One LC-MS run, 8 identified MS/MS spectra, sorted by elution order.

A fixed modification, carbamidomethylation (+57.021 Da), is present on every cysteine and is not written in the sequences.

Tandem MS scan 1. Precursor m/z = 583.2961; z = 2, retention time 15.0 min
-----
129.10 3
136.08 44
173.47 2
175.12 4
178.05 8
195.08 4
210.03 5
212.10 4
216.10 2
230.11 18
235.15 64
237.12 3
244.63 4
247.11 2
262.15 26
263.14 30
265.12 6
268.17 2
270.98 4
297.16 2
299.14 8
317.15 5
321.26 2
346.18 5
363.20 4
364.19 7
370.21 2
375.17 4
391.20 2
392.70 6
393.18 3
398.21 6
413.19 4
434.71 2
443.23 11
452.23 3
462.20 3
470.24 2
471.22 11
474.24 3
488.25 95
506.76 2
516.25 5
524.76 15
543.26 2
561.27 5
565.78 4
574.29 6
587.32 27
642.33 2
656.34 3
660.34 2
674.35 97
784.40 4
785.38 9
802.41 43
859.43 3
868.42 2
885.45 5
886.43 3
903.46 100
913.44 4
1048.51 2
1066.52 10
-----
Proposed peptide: VYTQSVPESR
Reliability: 99%
Lower-ranked matches: none
Bond coverage: 9 of 9
Neutral mass: 1164.578 Da
Labelled peaks: 136.08 = immonium Y; 175.12 = y1; 212.10 = internal TQ-H2O; 216.10 = internal QS; 230.11 = internal TQ; 235.15 = a2; 237.12 = internal YT-CO; 247.11 = internal YT-H2O; 262.15 = y2; 263.14 = b2; 265.12 = internal YT; 299.14 = internal TQS-H2O; 317.15 = internal TQS; 346.18 = b3-H2O; 364.19 = b3; 375.17 = internal YTQ-H2O; 391.20 = y3; 392.70 = y7-H2O++; 393.18 = internal YTQ; 443.23 = y8-H2O++; 452.23 = y8++; 470.24 = y4-H2O; 471.22 = y4-NH3; 474.24 = b4-H2O; 488.25 = y4; 524.76 = y9-H2O++; 561.27 = b5-H2O; 574.29 = precursor-H2O++; 587.32 = y5; 656.34 = y6-H2O; 660.34 = b6-H2O; 674.35 = y6; 784.40 = y7-H2O; 785.38 = y7-NH3; 802.41 = y7; 885.45 = y8-H2O; 886.43 = b8-H2O; 903.46 = y8; 1048.51 = y9-H2O; 1066.52 = y9

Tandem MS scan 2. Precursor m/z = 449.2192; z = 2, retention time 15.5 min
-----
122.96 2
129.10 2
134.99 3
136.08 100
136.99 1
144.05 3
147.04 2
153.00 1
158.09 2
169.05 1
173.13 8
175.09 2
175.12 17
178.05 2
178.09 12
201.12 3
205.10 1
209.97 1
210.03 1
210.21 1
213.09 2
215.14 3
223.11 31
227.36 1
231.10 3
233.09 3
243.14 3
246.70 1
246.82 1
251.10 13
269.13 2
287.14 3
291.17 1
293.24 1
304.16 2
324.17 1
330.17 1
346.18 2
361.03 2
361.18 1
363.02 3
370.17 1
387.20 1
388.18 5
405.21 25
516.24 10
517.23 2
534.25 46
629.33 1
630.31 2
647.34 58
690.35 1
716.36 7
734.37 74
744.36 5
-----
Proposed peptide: YSIETER
Reliability: 99%
Lower-ranked matches: none
Bond coverage: 6 of 6
Neutral mass: 896.424 Da
Labelled peaks: 136.08 = immonium Y; 158.09 = y1-NH3; 173.13 = internal SI-CO; 175.12 = y1; 201.12 = internal SI; 213.09 = internal ET-H2O; 215.14 = internal IE-CO; 223.11 = a2; 231.10 = internal ET; 233.09 = b2-H2O; 243.14 = internal IE; 251.10 = b2; 287.14 = y2-NH3; 304.16 = y2; 324.17 = y5++; 330.17 = internal SIE; 346.18 = b3-H2O; 387.20 = y3-H2O; 388.18 = y3-NH3; 405.21 = y3; 516.24 = y4-H2O; 517.23 = y4-NH3; 534.25 = y4; 629.33 = y5-H2O; 630.31 = y5-NH3; 647.34 = y5; 716.36 = y6-H2O; 734.37 = y6

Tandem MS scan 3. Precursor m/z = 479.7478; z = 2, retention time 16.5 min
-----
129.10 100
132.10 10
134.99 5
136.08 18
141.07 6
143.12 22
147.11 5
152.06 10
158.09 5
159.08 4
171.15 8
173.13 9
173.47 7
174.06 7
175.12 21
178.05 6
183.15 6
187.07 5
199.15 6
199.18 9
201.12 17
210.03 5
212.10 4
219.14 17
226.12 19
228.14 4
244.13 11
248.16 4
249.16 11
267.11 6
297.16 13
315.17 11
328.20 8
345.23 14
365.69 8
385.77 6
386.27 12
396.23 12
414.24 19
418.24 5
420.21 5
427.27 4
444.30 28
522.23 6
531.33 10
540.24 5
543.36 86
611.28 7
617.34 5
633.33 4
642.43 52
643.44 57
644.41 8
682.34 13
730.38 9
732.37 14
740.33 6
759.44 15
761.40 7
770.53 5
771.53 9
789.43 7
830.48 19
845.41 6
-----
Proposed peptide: IYAEAYTK
Reliability: 90%
Lower-ranked matches: none
Bond coverage: 4 of 7
Neutral mass: 957.481 Da
Labelled peaks: 129.10 = y1-H2O; 136.08 = immonium Y; 147.11 = y1; 248.16 = y2; 249.16 = a2; 682.34 = y6; 845.41 = y7

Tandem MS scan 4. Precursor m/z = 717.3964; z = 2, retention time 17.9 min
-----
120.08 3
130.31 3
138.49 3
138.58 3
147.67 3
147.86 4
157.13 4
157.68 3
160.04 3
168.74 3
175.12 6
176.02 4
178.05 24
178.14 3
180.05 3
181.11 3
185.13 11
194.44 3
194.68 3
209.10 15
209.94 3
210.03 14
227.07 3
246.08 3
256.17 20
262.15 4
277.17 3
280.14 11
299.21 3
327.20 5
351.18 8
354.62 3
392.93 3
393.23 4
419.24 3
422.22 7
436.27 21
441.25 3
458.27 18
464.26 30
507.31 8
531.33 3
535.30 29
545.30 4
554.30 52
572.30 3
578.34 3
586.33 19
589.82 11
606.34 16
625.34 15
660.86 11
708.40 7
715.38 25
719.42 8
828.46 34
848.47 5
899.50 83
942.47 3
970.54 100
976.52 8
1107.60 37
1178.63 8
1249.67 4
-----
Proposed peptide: LAAAHAALEQPVSR
Reliability: 99%
Lower-ranked matches: none
Bond coverage: 12 of 13
Neutral mass: 1432.778 Da
Labelled peaks: 157.13 = a2; 175.12 = y1; 181.11 = internal AH-CO; 185.13 = b2; 209.10 = internal AH; 256.17 = b3; 262.15 = y2; 280.14 = internal AAH; 299.21 = a4; 327.20 = b4; 351.18 = internal AAAH; 393.23 = internal HAAL; 436.27 = a5; 441.25 = y4-NH3; 458.27 = y4; 464.26 = b5; 507.31 = a6; 535.30 = b6; 545.30 = y10-H2O++; 554.30 = y10++; 578.34 = a7; 586.33 = y5; 589.82 = y11++; 606.34 = b7; 625.34 = y12++; 660.86 = y13++; 708.40 = precursor-H2O++; 715.38 = y6; 719.42 = b8; 828.46 = y7; 848.47 = b9; 899.50 = y8; 970.54 = y9; 976.52 = b10; 1107.60 = y10; 1178.63 = y11; 1249.67 = y12

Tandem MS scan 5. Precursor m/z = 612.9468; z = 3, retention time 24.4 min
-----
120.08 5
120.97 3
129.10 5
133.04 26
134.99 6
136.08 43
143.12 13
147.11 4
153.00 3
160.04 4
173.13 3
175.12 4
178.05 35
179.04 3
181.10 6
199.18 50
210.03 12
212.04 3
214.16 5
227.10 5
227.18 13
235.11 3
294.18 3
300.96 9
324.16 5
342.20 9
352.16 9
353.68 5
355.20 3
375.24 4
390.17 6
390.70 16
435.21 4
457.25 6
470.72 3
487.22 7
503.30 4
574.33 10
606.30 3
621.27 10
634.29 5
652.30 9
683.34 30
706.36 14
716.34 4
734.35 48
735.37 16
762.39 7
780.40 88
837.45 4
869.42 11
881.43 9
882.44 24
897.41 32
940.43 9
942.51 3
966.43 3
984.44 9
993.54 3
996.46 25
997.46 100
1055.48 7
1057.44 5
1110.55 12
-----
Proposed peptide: VDHPDGLYCPPEYFK
Reliability: 99%
Lower-ranked matches: none
Bond coverage: 9 of 14
Neutral mass: 1835.819 Da
Labelled peaks: 120.08 = immonium F; 129.10 = y1-H2O; 133.04 = immonium C(cam); 136.08 = immonium Y; 147.11 = y1; 294.18 = y2; 324.16 = internal PPE; 352.16 = b3; 390.17 = internal PEY; 390.70 = y6++; 457.25 = y3; 470.72 = y7++; 487.22 = internal PPEY; 621.27 = b6; 634.29 = internal PPEYF; 683.34 = y5; 706.36 = a7; 716.34 = b7-H2O; 734.35 = b7; 762.39 = y6-H2O; 780.40 = y6; 869.42 = a8; 897.41 = b8; 940.43 = y7; 1057.44 = b9

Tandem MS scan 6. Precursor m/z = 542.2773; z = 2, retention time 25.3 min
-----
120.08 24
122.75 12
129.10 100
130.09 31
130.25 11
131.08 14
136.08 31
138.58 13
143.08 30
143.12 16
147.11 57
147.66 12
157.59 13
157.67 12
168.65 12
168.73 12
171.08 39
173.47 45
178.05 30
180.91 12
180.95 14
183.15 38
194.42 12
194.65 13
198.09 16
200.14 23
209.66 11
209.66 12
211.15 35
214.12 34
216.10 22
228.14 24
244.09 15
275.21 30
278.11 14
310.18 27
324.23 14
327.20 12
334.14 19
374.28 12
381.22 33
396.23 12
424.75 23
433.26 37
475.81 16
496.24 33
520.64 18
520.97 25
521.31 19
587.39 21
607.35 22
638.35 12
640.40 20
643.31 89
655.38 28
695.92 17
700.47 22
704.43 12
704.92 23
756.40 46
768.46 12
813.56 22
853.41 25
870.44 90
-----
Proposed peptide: GGVNLFDAYK
Reliability: 99%
Lower-ranked matches: none
Bond coverage: 7 of 9
Neutral mass: 1082.540 Da
Labelled peaks: 120.08 = immonium F; 129.10 = y1-H2O; 130.09 = y1-NH3; 136.08 = immonium Y; 147.11 = y1; 214.12 = b3; 310.18 = y2; 327.20 = internal VNL; 334.14 = internal FDA; 381.22 = y3; 496.24 = y4; 643.31 = y5; 756.40 = y6; 853.41 = y7-NH3; 870.44 = y7

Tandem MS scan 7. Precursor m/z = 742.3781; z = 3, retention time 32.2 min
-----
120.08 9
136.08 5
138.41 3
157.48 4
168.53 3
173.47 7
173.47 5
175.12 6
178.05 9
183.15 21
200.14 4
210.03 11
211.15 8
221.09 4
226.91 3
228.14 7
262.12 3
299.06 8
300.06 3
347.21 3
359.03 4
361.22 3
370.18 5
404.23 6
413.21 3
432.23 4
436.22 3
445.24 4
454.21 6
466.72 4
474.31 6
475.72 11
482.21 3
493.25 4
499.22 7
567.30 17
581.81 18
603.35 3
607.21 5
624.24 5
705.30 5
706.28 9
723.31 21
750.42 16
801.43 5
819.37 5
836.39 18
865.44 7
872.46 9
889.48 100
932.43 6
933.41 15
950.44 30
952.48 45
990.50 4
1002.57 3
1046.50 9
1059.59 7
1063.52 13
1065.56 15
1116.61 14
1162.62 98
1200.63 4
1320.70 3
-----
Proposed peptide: QGHEGDVLNIPISDFELSVR
Reliability: 99%
Lower-ranked matches: none
Bond coverage: 13 of 19
Neutral mass: 2224.112 Da
Labelled peaks: 120.08 = immonium F; 175.12 = y1; 183.15 = internal IP-CO; 200.14 = internal LN-CO; 211.15 = internal IP; 228.14 = internal LN; 361.22 = y3; 413.21 = internal PISD; 466.72 = b9-H2O++; 474.31 = y4; 475.72 = b9++; 581.81 = y10++; 603.35 = y5; 607.21 = b6-NH3; 624.24 = b6; 705.30 = b7-H2O; 706.28 = b7-NH3; 723.31 = b7; 750.42 = y6; 819.37 = b8-NH3; 836.39 = b8; 865.44 = y7; 932.43 = b9-H2O; 933.41 = b9-NH3; 950.44 = b9; 952.48 = y8; 1046.50 = b10-NH3; 1063.52 = b10; 1065.56 = y9; 1162.62 = y10

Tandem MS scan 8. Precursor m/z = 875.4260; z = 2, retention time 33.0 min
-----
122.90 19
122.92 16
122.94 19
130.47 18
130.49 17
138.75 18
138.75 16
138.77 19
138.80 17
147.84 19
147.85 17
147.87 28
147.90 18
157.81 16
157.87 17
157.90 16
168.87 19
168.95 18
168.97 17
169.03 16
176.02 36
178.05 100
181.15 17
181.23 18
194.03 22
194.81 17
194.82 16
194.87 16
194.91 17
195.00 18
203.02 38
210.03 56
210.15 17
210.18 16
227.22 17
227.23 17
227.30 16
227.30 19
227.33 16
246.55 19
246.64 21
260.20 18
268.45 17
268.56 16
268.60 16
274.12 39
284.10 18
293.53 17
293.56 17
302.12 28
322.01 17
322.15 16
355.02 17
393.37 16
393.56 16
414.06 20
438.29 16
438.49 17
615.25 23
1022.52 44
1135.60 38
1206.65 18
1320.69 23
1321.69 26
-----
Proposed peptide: DWQNALNNYEEILK
Reliability: 90%
Lower-ranked matches: none
Bond coverage: 6 of 13
Neutral mass: 1748.837 Da
Labelled peaks: 260.20 = y2; 274.12 = a2; 284.10 = b2-H2O; 302.12 = b2; 615.25 = b5; 1022.52 = y8; 1135.60 = y9; 1206.65 = y10; 1320.69 = y11; 1321.69 = y11 isotope

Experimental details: Derived from Candidatus Kuenenia stuttgartensis. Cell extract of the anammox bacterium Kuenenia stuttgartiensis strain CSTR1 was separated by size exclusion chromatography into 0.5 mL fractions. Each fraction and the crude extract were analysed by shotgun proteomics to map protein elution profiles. Protease used: trypsin. MS instrument: Orbitrap Fusion | fragmentation: HCD.